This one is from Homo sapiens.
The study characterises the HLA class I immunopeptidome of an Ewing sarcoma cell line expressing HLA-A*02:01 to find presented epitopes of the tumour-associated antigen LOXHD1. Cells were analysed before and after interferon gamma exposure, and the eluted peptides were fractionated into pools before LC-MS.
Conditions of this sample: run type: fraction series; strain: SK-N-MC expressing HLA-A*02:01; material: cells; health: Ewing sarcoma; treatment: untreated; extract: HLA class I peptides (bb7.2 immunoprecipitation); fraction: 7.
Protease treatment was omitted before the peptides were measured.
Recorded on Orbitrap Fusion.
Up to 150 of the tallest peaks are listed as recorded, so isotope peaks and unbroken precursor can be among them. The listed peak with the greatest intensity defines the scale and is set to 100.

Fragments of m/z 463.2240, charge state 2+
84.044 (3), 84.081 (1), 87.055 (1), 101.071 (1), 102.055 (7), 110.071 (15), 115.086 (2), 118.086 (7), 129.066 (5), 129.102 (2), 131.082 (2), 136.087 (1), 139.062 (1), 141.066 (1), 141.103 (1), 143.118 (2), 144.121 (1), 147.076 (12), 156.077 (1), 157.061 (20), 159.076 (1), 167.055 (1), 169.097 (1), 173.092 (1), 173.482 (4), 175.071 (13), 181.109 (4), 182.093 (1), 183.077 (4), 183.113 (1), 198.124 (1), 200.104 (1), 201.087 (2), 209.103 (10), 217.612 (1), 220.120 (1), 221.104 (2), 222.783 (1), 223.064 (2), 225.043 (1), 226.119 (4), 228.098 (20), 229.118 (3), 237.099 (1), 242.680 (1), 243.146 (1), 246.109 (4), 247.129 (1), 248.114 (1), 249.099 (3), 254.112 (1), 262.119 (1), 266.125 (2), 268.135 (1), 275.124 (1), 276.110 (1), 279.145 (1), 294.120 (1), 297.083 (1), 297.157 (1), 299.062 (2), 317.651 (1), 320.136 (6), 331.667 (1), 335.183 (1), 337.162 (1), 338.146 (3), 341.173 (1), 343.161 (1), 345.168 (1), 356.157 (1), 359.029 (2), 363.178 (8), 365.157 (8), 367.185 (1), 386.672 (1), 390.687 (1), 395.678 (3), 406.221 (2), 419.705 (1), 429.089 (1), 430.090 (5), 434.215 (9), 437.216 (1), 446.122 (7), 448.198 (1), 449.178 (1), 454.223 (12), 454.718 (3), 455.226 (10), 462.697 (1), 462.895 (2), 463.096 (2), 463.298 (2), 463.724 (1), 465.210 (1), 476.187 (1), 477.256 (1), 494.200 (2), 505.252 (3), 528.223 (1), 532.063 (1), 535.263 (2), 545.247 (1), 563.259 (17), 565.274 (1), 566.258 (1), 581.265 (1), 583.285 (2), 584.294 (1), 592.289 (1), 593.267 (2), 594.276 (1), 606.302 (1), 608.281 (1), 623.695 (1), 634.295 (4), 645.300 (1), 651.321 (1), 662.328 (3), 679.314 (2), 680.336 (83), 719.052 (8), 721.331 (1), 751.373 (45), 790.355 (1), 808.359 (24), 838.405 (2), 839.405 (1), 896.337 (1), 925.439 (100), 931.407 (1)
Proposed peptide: SSAPQHAEV - confident, 99%
Molecular formula: C38H60N12O15
Precursor error: +3.6 ppm
Share of listed intensity explained: 79%
Bond coverage: 7 of 8
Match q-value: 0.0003
Protein match: Spartin (SPART, Q8N0X7)
Assigned peaks: 84.044 imm. E-H2O | 101.071 imm. Q | 102.055 imm. E | 110.071 imm. H | 118.086 y(1) | 131.082 internal SA-CO | 141.066 internal SA-H2O | 141.103 internal AP-CO | 147.076 a(2) | 157.061 b(2)-H2O | 159.076 internal SA | 169.097 internal AP | 173.092 internal AE-CO | 175.071 b(2) | 181.109 internal HA-CO | 183.077 internal AE-H2O | 198.124 internal PQ-CO | 201.087 internal AE | 209.103 internal HA | 226.119 internal PQ | 228.098 b(3)-H2O | 229.118 y(2)-H2O | 246.109 b(3) | 247.129 y(2) | 266.125 internal QH | 297.157 internal APQ | 320.136 internal HAE-H2O | 331.667 y(6)-H2O 2+ | 337.162 internal QHA | 338.146 internal HAE | 343.161 b(4) | 363.178 internal PQH | 367.185 y(7)-H2O 2+ | 395.678 b(8)-H2O 2+ | 419.705 y(8) 2+ | 434.215 internal APQH | 437.216 y(4)-H2O | 454.223 precursor-H2O 2+ | 563.259 internal PQHAE | 565.274 y(5)-H2O | 566.258 y(5)-NH3 | 583.285 y(5) | 584.294 y(5) iso1 | 608.281 b(6) | 651.321 a(7) | 662.328 y(6)-H2O | 679.314 b(7) | 680.336 y(6) | 751.373 y(7) | 790.355 b(8)-H2O | 808.359 b(8) | 838.405 y(8) | 839.405 y(8) iso1 | 925.439 precursor